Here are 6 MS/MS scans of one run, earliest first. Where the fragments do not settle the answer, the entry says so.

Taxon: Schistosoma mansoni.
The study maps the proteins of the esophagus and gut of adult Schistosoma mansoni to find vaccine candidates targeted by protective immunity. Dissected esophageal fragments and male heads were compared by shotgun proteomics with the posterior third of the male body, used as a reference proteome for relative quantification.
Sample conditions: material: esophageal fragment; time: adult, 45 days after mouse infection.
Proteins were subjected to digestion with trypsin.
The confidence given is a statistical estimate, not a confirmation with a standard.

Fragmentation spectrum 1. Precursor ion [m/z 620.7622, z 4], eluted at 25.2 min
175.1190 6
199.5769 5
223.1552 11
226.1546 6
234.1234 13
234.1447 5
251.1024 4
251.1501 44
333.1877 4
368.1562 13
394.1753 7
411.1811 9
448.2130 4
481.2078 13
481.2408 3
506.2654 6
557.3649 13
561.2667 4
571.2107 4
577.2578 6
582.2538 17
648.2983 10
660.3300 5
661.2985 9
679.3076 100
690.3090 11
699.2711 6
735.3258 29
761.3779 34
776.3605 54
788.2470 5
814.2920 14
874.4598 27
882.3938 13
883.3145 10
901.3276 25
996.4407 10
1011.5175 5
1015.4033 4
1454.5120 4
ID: LHC[Carbamidomethyl]C[Carbamidomethyl]GADSPKDYGENPPTSC[Carbamidomethyl]SK (near certain)
Elemental formula: C100H154N30O38S3
Monoisotopic mass: 2479.0202 Da
Fragment matches: 223.1552 a2, 226.1546 int PK, 234.1447 y2, 251.1501 b2, 394.1753 y3, 411.1811 b3, 481.2078 y4, 561.2667 int PKDYG, 571.2107 b4, 582.2538 y5, 661.2985 y6-H2O, 679.3076 y6, 690.3090 int PKDYGE, 699.2711 b6, 776.3605 y7, 814.2920 b7, 883.3145 b8-H2O, 901.3276 b8
Another precursor seems to contribute: SSANFSAEDASR, charge 2, m/z 621.27; its peaks: 175.1190 y1, 333.1877 y3, 448.2130 y4, 577.2578 y5, 648.2983 y6, 735.3258 y7, 882.3938 y8, 996.4407 y9

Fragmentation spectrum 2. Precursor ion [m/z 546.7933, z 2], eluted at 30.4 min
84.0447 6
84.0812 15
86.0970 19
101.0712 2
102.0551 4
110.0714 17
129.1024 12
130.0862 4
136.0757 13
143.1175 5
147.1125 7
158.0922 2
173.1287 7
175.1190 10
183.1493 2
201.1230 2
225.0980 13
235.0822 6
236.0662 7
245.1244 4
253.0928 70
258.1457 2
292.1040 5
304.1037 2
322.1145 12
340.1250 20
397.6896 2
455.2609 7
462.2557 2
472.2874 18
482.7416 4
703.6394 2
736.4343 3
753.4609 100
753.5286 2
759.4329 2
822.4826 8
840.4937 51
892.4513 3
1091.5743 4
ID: DHSPAIPISR (very likely)
Elemental formula: C47H77N15O15
Monoisotopic mass: 1091.5724 Da
Fragment matches: 86.0970 Imm-L/I, 110.0714 Imm-H, 158.0922 y1-NH3, 173.1287 int IS-CO, 175.1190 y1, 201.1230 int IS, 225.0980 a2, 235.0822 b2-H2O, 245.1244 y2-NH3, 253.0928 b2, 322.1145 b3-H2O, 340.1250 b3, 455.2609 y4-NH3, 472.2874 y4, 736.4343 y7-NH3, 753.4609 y7, 822.4826 y8-H2O, 840.4937 y8

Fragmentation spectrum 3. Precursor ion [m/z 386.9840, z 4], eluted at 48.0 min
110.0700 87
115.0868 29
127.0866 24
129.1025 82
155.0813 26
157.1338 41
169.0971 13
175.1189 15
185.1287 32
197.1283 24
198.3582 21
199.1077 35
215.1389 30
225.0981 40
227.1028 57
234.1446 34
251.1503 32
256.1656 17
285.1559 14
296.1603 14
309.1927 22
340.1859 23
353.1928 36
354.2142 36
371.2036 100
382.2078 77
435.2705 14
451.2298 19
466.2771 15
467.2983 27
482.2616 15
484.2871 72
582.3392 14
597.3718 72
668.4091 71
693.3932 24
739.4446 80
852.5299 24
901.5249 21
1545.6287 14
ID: LKGPAPELAALIHSK (near certain)
Elemental formula: C71H121N19O19
Monoisotopic mass: 1543.9086 Da
Fragment matches: 110.0700 Imm-H, 127.0866 int GP-CO, 129.1025 y1-H2O, 155.0813 int GP, 157.1338 int LA-CO, 169.0971 int PA, 185.1287 int LA, 199.1077 int PE-CO, 225.0981 int HS, 227.1028 int PE, 234.1446 y2, 251.1503 int IH, 256.1656 int LAA, 340.1859 int PEL, 353.1928 y3-H2O, 354.2142 int KGPA, 371.2036 y3, 435.2705 int ALIH, 466.2771 y4-H2O, 467.2983 b5, 482.2616 int PELAA, 484.2871 y4, 597.3718 y5, 668.4091 y6, 693.3932 b7, 739.4446 y7, 852.5299 y8

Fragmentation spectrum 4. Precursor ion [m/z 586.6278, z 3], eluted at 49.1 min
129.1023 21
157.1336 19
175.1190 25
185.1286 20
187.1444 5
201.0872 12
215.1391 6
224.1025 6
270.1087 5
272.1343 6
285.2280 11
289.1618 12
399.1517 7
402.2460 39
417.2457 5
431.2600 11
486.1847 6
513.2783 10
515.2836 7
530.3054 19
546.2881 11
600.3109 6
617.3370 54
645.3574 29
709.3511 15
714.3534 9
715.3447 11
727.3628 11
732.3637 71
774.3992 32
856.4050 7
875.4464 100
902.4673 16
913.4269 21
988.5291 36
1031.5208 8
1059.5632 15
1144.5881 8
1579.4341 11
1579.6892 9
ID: [Gln->pyro-Glu]-QSAESKLEGLDSQLNR (near certain)
Elemental formula: C72H120N22O29
Monoisotopic mass: 1756.8592 Da
Fragment matches: 175.1190 y1, 201.0872 int AE, 270.1087 b3, 272.1343 y2-NH3, 289.1618 y2, 399.1517 b4, 402.2460 y3, 486.1847 b5, 513.2783 y4-NH3, 530.3054 y4, 600.3109 y5-NH3, 617.3370 y5, 709.3511 b7-H2O, 714.3534 y6-H2O, 727.3628 b7, 732.3637 y6, 856.4050 b8, 902.4673 y8, 913.4269 b9, 1031.5208 y9, 1144.5881 y10
Another precursor seems to contribute: LAITEVELER, charge 2, m/z 586.83; its peaks: 185.1286 b2, 417.2457 y3, 546.2881 y4, 645.3574 y5, 774.3992 y6, 875.4464 y7, 988.5291 y8, 1059.5632 y9

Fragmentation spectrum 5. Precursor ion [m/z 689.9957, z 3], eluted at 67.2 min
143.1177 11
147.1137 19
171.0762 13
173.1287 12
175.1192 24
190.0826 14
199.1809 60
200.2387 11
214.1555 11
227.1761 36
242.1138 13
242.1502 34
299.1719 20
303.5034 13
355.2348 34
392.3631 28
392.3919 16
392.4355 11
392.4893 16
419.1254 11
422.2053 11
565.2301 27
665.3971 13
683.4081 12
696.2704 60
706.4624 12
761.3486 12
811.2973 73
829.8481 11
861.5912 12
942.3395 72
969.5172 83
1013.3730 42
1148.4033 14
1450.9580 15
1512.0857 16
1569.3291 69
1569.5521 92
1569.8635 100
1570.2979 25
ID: LIQLQSIASTAMDMC[Carbamidomethyl]EEK (near certain)
Elemental formula: C85H146N22O31S3
Monoisotopic mass: 2066.9686 Da
Protein match: acetate--CoA ligase (G4VI74)
Fragment matches: 147.1137 y1, 199.1809 a2, 227.1761 b2, 355.2348 b3, 419.1254 int C[Carbamidomethyl]EE, 565.2301 y4, 665.3971 b6-H2O, 683.4081 b6, 696.2704 y5, 811.2973 y6, 942.3395 y7, 1013.3730 y8

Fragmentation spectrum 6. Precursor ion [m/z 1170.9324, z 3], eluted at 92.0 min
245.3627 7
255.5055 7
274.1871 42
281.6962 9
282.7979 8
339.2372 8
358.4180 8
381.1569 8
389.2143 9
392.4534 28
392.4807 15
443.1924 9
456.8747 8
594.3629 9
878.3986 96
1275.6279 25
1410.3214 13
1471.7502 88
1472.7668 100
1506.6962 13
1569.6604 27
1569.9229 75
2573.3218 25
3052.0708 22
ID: FLQPDFTSLDVVTFATSGIPVGINIPNYDDVR (toss-up)
Fragment matches: 274.1871 y2, 389.2143 b3, 594.3629 int PVGINI, 878.3986 y7, 1275.6279 y11, 1471.7502 y13